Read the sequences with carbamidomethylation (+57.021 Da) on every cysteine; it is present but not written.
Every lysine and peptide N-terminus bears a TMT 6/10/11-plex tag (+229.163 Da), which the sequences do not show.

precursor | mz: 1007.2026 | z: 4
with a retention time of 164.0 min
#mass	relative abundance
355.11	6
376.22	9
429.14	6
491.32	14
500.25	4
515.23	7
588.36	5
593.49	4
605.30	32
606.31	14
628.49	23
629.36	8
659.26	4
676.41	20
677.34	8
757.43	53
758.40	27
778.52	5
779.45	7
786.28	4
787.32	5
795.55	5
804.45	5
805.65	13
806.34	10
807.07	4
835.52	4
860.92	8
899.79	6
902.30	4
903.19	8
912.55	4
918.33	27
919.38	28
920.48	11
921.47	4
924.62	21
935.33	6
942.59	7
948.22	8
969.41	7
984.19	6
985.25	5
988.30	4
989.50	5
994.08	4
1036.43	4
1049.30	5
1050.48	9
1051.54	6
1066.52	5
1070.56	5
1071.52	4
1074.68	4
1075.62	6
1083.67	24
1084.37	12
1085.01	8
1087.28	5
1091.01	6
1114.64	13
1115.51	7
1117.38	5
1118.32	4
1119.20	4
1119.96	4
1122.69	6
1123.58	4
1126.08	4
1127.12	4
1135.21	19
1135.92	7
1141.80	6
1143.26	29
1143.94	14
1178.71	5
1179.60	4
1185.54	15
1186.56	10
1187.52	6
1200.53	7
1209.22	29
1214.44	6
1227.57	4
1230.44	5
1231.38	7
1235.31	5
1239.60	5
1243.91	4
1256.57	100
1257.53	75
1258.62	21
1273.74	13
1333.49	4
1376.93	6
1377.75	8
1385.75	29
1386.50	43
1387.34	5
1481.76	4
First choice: EGVIEPDTDAPQEMGDENAEITEEM[Oxidation]MDQANDK
Reliability: low
Alternatives: EGVIEPDTDAPQEMGDENAEITEEMM[Oxidation]DQANDK - low; EGVIEPDTDAPQEM[Oxidation]GDENAEITEEMMDQANDK - very low
These differ only in where the modification sits.
Precursor neutral mass: 4024.781 Da
Peak assignments (first sequence): 376.22 y1, 491.32 y2, 515.23 b3, 605.30 y3, 606.31 y3 isotope, 628.49 b4, 629.36 b4 isotope, 676.41 y4, 677.34 y4 isotope, 757.43 b5, 758.40 b5 isotope, 804.45 y5, 919.38 y6, 920.48 y6 isotope, 969.41 b7, 1050.48 y7, 1051.54 y7 isotope, 1070.56 b8, 1114.64 y17^2+ or b19^2+, 1143.26 y18^2+, 1185.54 b9, 1186.56 b9 isotope, 1256.57 b10, 1257.53 b10 isotope, 1385.75 y22^2+, 1481.76 b12

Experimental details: organism=Homo sapiens. Experimental condition: run type: fraction series; strain: Jurkat; material: cells; health: T-cell acute lymphoblastic leukemia cell line; time: 4 hours; tmt channels: vehicle (DMSO) x3, ALV1 1 µM, ALV2 1 µM; fraction: 1. Enzyme: trypsin. How were the spectra acquired? On Orbitrap Fusion Lumos, using CID. Fragment m/z values are accurate only to about 0.5.